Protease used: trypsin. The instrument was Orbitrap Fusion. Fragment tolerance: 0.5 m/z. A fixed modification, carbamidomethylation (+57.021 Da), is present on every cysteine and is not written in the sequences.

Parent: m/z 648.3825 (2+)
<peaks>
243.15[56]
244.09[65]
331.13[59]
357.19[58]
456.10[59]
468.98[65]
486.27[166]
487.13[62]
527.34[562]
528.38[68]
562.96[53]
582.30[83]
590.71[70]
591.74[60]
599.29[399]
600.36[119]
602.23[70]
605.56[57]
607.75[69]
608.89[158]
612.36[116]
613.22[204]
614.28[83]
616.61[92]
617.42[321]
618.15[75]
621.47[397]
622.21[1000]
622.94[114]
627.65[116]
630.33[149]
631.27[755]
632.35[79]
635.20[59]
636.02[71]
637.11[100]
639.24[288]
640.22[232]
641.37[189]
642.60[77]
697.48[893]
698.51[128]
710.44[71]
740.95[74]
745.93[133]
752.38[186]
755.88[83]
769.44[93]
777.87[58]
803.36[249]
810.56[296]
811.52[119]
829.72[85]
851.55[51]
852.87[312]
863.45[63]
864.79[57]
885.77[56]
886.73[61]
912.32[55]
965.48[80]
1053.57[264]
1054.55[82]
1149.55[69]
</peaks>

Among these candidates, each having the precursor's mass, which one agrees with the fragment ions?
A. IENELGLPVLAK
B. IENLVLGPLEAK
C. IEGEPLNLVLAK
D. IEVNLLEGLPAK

A, IENELGLPVLAK.

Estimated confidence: 0.99
Peak labels: 243.15 = b2; 331.13 = y3; 357.19 = b3; 486.27 = b4; 487.13 = b4+i; 527.34 = y5; 528.38 = y5+i; 582.30 = b5-NH3; 599.29 = b5; 600.36 = b5+i; 697.48 = y7; 698.51 = y7+i; 752.38 = b7-NH3; 769.44 = b7; 810.56 = y8; 811.52 = y8+i; 965.48 = b9; 1053.57 = y10; 1054.55 = y10+i; 1149.55 = b11